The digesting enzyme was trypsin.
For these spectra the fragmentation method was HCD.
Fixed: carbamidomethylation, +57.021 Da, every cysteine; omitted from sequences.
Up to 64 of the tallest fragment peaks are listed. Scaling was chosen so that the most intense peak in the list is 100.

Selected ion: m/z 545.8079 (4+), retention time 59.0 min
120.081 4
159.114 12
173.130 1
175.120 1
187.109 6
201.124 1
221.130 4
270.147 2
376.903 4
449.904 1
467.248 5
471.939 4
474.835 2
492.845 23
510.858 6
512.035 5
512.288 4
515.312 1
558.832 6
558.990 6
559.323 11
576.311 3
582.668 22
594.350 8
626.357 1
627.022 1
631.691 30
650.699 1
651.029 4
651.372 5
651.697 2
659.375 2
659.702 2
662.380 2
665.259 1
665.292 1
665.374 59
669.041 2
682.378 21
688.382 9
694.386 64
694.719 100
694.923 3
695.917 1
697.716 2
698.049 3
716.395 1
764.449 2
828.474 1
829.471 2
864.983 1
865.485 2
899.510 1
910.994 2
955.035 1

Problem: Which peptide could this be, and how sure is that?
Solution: VSTFAMRSLASLALRVTNSR - 99%

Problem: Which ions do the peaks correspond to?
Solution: 175.120 = y1 | 576.311 = y5 | 515.312 = y9++ | 558.832 = y10++ | 594.350 = y11++ | 558.990 = y15+++ | 582.668 = y16+++ | 631.691 = y17+++ | 665.374 = y18+++ | 694.386 = y19+++ | 187.109 = b2 | 828.474 = y7-NH3 | 899.510 = y8-NH3 | 829.471 = y15-NH3++ | 864.983 = y16-NH3++ | 270.147 = b3-H2O | 716.395 = b14-NH3++ | 159.114 = a2 | 173.130 = internal SL-CO | 201.124 = internal SL | 120.081 = immonium F | 559.323 = y15+++ isotope | 694.719 = y19+++ isotope | 865.485 = y16-NH3++ isotope

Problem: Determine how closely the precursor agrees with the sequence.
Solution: Theoretical m/z = 545.8047, thus error = +5.9 ppm.

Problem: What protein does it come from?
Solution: Acyl-coenzyme A thioesterase MBLAC2 (MBLAC2, Q68D91), residues 257 to 276.

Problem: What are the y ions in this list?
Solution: y1, y5, y9, y10, y11, y15, y16, y17, y18 and y19.

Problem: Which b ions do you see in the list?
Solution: b2.